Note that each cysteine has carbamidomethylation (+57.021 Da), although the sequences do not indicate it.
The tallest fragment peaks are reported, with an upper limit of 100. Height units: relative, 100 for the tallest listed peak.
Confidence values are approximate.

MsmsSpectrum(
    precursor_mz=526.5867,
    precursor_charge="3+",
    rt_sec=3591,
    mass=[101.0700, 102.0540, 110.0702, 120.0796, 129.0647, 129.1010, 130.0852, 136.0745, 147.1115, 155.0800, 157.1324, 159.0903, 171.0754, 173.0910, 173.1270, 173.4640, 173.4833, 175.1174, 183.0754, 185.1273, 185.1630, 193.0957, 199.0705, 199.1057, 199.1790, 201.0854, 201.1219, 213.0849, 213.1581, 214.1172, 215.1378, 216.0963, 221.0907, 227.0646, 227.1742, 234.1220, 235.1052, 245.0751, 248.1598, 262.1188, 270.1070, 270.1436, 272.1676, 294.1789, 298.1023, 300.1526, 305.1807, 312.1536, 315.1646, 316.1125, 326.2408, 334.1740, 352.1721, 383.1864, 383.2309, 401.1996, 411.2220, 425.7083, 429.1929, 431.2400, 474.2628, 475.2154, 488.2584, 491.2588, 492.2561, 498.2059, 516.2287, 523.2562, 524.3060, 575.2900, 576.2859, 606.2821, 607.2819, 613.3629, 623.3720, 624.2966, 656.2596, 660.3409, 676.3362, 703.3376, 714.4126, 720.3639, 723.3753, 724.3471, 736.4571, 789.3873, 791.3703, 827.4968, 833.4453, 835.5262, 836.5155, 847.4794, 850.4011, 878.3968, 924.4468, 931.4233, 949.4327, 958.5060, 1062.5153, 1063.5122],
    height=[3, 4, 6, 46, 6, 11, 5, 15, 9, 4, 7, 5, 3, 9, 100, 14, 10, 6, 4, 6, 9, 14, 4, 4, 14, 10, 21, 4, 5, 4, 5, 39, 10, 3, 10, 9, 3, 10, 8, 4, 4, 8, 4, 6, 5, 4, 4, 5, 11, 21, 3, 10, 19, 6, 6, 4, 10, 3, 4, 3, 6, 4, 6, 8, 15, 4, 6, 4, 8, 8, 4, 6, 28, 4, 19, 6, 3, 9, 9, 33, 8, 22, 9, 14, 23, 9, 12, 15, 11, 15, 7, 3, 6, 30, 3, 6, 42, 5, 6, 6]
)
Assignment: SLEDAIASDTSGHFK
How sure: 99%
Other candidates: -
Modified residues: none
Calculated mass: 1576.7369 Da
Bond coverage: 11 of 14
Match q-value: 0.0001
Species: Labeo rohita
Ion assignments: 173.1270 (a2), 120.0796 (imm(F)), 949.4327 (y9), 878.3968 (y8), 316.1125 (int EDA), 201.1219 (b2), 791.3703 (y7), 129.1010 (y1-H2O), 147.1115 (y1), 676.3362 (y6), 575.2900 (y5), 1063.5122 (y10 isotope), 110.0702 (imm(H)), 931.4233 (y9-H2O), 294.1789 (y2), 488.2584 (y4), 516.2287 (b5), 1062.5153 (y10), 298.1023 (int EDA-H2O), 130.0852 (y1-NH3), 312.1536 (b3-H2O), 300.1526 (int DAI), 102.0540 (imm(E)), 429.1929 (int LEDA), 475.2154 (y9^2+), 431.2400 (y3)
Further peaks fit a co-eluting peptide: GYLIDGYPR, charge 2, m/z 527.27; its peaks: 175.1174 (y1), 221.0907 (b2), 272.1676 (y2), 334.1740 (b3), 492.2561 (y4), 607.2819 (y5), 720.3639 (y6), 833.4453 (y7)

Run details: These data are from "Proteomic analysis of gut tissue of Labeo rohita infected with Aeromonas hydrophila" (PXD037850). Organism of origin: Labeo rohita. Proteins were cut into peptides with trypsin. Measured on Orbitrap Fusion (HCD).